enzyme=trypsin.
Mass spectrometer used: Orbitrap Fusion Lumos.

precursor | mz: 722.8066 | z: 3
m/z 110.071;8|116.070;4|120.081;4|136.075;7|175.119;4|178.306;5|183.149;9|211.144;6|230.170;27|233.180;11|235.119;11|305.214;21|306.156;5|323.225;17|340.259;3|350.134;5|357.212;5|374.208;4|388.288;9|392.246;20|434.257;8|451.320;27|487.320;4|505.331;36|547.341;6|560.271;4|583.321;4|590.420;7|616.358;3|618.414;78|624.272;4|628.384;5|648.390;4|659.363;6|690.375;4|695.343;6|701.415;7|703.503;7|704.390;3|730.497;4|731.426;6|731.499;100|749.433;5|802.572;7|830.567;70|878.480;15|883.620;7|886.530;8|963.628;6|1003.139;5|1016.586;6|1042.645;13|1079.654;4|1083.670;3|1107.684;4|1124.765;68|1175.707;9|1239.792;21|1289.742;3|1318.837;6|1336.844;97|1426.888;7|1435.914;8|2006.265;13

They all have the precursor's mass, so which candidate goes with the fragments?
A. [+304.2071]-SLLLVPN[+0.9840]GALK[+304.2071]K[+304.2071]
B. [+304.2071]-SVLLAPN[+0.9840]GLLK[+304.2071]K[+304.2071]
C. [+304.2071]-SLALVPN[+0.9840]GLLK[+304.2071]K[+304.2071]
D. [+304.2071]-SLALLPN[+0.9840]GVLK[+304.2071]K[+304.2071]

The peptide is [+304.2071]-SLLLVPN[+0.9840]GALK[+304.2071]K[+304.2071] (A). Count the b and y ions that match: 12 for A, 3 for B, 4 for C and 4 for D.

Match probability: 0.99
Marked peaks: cleaved tag 305.214, int(LLL) 340.259, b1 392.246, y1 451.320, b2-H2O 487.320, b2 505.331, a3 590.420, b3 618.414, a4 703.503, b4 731.499, a5 802.572, b5 830.567, y2 883.620, int(PN[+0.9840]GALK[+304.2071]) 886.530, b7 1042.645, y5 1124.765, y6 1239.792, y7 1336.844, y8 1435.914